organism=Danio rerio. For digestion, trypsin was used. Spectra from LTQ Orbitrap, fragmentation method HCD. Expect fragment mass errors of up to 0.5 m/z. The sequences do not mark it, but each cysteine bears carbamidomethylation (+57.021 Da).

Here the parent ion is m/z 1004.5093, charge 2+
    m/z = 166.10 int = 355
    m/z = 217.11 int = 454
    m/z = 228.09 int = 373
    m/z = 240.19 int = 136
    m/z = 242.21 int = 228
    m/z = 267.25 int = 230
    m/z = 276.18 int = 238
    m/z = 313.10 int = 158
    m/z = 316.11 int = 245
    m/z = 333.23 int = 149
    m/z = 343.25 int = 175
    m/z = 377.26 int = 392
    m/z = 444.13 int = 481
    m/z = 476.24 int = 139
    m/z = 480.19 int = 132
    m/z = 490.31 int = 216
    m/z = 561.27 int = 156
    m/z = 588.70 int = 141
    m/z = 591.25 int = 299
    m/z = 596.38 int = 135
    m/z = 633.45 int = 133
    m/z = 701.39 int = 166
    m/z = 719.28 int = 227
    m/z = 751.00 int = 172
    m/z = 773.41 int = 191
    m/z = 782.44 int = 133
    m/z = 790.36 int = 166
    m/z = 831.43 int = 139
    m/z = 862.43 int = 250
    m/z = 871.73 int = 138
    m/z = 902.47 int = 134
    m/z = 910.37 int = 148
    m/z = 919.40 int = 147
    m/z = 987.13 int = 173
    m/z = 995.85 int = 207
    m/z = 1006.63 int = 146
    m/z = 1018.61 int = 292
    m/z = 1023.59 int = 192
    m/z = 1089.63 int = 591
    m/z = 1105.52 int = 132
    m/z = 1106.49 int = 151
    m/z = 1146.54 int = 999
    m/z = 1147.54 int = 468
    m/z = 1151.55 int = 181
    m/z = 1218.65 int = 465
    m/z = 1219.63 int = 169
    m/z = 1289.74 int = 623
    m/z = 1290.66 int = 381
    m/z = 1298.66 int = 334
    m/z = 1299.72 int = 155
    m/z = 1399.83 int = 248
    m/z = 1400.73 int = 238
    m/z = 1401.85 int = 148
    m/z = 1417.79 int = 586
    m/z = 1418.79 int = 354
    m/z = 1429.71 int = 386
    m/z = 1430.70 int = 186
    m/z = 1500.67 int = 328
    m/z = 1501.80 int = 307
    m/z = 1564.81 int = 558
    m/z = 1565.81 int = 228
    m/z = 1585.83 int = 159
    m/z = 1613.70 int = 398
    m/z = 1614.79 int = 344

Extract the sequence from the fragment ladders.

The 2+ precursor ion, m/z 1004.5093, has neutral mass 2007.004 Da.

Stepping through the y ions from the C-terminus, beginning from water plus a proton (19.018):
y1 166.10: +147.08 = F
y2 267.25: +101.15 = T
y(n) 862.43: +595.18 = a gap, not read here
y(n) 1018.61: +156.18 = R
y(n) 1089.63: +71.02 = A
y(n) 1218.65: +129.02 = E
y(n) 1289.74: +71.09 = A
y(n) 1417.79: +128.05 = K/Q
y(n) 1564.81: +147.02 = F
Remainder from the last y ion to MH+: 443.20 = a gap, not read here

b series from the N-terminal end, starting value H+ (1.007):
b2 217.11: +216.10 = a gap consistent with D + T, or E + S
b3 316.11: +99.00 = V
b4 444.13: +128.02 = K/Q
b5 591.25: +147.12 = F
b6 719.28: +128.03 = K/Q
b7 790.36: +71.08 = A
b8 919.40: +129.04 = E
b10 1146.54: +227.14 = a gap consistent with A + R, or K/Q + V, or L/I + N
b(n) 1429.71: +283.17 = a gap consistent with P + W
b(n) 1500.67: +70.96 = A
b(n) 1613.70: +113.03 = L/I
From the final b ion to the full peptide (MH+, water subtracted): 376.30 = a gap, not read here

Joining the ladders at b 1613.70 and y 267.25: 128.07 = K/Q

What the steps support is <gap 216.10>V(K/Q)F(K/Q)AEAR<gap 283.17>AL(K/Q)TF; they leave the rest open. Any L could be I.

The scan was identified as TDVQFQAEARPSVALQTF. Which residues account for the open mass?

Gap 216.10 -> TD (216.075)
Gap 283.17 -> PSV (283.153)
Total: 2007.006 Da calculated, 2007.004 Da from the precursor.

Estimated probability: 99%
Annotated peaks:
b10: 1146.54
y12: 1289.74
y10: 1089.63
y13: 1417.79
y14: 1564.81
b4: 444.13
b10 isotope: 1147.54
y11: 1218.65
b2: 217.11
b15: 1613.70
b13: 1429.71
y12 isotope: 1290.66
y1: 166.10
y13 isotope: 1418.79
b15 isotope: 1614.79
b14: 1500.67
b14 isotope: 1501.80
b5: 591.25
y9: 1018.61
y8: 862.43
y13-H2O: 1399.83
b3: 316.11
y2: 267.25
y14 isotope: 1565.81
b6: 719.28
y4-H2O: 490.31
b7-NH3: 773.41
b13 isotope: 1430.70
b14(2+): 751.00
y11 isotope: 1219.63
b6-H2O: 701.39
b7: 790.36
a15: 1585.83
y5-H2O: 561.27
b8: 919.40
b8-NH3: 902.47